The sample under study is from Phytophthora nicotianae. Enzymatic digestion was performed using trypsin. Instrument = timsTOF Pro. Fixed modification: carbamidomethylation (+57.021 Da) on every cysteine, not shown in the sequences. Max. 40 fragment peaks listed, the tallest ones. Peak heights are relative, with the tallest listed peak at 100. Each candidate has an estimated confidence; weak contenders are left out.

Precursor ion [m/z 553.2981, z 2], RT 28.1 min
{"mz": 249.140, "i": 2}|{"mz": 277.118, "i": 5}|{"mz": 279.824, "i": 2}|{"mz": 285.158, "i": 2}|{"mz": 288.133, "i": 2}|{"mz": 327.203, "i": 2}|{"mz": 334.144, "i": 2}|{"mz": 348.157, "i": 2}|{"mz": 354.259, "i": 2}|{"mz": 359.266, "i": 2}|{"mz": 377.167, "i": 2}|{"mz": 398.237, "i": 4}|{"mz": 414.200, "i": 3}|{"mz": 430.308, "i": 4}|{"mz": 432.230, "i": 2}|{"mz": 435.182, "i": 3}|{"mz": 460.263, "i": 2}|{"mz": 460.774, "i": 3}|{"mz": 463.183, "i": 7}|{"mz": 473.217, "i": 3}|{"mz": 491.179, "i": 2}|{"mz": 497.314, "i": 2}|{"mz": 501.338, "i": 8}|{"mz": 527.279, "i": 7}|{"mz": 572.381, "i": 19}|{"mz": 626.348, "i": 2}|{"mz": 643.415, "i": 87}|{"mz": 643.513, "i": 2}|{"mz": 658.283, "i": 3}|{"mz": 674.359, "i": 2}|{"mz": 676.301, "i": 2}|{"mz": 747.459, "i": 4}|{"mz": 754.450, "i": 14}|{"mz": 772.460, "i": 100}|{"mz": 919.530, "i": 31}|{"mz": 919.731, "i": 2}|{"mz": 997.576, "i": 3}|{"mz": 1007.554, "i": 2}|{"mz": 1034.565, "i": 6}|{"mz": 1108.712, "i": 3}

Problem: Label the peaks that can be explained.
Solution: 277.12 (FE internal) | 285.16 (AAAA internal) | 327.20 (AAAL internal) | 334.14 (b3+) | 348.16 (FEA internal) | 359.27 (y3+) | 430.31 (y4+) | 460.26 (y9++) | 463.18 (b4+) | 501.34 (y5+) | 572.38 (y6+) | 643.42 (y7+) | 658.28 (b7-H2O+) | 676.30 (b7+) | 754.45 (y8-H2O+) | 772.46 (y8+) | 919.53 (y9+) | 1034.57 (y10+)

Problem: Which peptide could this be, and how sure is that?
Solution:
#1 ADFEAAAALVK (0.99)

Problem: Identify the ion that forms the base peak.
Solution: The signal at m/z 772.460 corresponds to y8+, namely the last 8 residues (EAAAALVK), charge 1+.

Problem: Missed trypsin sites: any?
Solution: There are none.

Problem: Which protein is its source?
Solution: 2-isopropylmalate synthase (AM587_10017493, W2NVY1), residues 6 to 16.

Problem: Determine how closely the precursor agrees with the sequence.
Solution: Calc. m/z 553.2980, error +0.1 ppm.